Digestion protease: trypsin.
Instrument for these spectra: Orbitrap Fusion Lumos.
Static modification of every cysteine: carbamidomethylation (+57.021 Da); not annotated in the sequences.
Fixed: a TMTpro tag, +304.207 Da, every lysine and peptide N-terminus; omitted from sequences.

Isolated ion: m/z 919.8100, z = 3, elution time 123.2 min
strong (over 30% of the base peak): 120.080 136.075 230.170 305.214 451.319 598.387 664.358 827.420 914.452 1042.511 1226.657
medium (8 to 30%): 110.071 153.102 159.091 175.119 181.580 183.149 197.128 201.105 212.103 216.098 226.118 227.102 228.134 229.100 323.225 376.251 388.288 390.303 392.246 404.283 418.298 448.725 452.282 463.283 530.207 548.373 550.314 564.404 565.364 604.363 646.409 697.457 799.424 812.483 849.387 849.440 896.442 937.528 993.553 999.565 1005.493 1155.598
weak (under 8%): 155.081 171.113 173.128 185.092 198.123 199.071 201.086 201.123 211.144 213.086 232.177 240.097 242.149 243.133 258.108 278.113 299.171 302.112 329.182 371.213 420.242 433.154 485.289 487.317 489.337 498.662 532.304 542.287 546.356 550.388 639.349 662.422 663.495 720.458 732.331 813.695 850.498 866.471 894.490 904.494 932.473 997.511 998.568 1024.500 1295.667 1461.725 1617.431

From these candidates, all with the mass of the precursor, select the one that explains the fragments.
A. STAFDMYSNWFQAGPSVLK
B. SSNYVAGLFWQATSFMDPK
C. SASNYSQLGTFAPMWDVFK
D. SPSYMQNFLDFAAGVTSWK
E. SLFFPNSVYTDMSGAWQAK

Answer: C, SASNYSQLGTFAPMWDVFK. Number of matched b and y ions: 3 for A, 3 for B, 14 for C, 2 for D and 2 for E.

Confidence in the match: near certain
Ions assigned: [(451.319, "y1+"), (664.358, "b4+"), (136.075, "imm. Y"), (598.387, "y2+"), (827.420, "b5+"), (305.214, "tag ion"), (120.080, "imm. F"), (1042.511, "b7+"), (1226.657, "y7+"), (914.452, "b6+"), (530.207, "int PMWD"), (697.457, "y3+"), (896.442, "b6-H2O+"), (159.091, "imm. W"), (1155.598, "b8+"), (812.483, "y4+"), (463.283, "b2+"), (201.105, "int PM-CO"), (229.100, "int PM"), (392.246, "b1+"), (799.424, "a5+"), (550.314, "b3+"), (216.098, "int SQ"), (1024.500, "b7-H2O+"), (302.112, "int WD"), (242.149, "int QL"), (998.568, "y5+"), (299.171, "int QLG"), (278.113, "int NY"), (329.182, "int SQL"), (532.304, "b3-H2O+"), (171.113, "int LG"), (433.154, "int MWD")]